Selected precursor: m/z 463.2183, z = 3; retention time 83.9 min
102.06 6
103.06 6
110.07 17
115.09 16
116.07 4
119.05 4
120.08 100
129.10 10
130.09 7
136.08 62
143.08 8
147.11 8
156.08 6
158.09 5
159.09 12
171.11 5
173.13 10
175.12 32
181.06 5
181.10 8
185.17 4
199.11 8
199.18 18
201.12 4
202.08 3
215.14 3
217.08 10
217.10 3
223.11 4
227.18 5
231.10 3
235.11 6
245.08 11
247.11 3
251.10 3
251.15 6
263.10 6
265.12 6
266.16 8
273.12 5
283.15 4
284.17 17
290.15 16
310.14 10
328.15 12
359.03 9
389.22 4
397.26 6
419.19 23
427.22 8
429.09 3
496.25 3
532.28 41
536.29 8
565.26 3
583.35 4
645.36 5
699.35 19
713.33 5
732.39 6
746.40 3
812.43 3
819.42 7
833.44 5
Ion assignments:
- 147.11: y1
- 284.17: y2
- 397.26: y3
- 746.40: y5
- 833.44: y6
- 263.10: b2
- 129.10: y1-H2O
- 130.09: y1-NH3
- 266.16: y2-H2O
- 235.11: a2
- 102.06: immonium E
- 110.07: immonium H
- 120.08: immonium F
- 136.08: immonium Y
- 159.09: immonium W
Best hit: FDEYSYWIHK
Assignment confidence: confident
Modified residues: none; Calculated mass: 1386.6245 Da; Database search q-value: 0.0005; Source protein: Alpha/beta hydrolase fold-3 domain-containing protein (CAALFM_C200060CA, Q59L46)
Probable second peptide in the scan: AAPTEVSSILEDR, charge 3, m/z 463.24; its peaks: b2 143.08, y1 175.12, y2 290.15, y3 419.19, y4 532.28, y5 645.36, y6 732.39, y7 819.42

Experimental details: The sample originates from Candida albicans. Sample details: material: isolated mitochondria; extract: FASP trypsin digest. For digestion, trypsin was used. Note that the data were acquired on LTQ Orbitrap Elite with HCD fragmentation.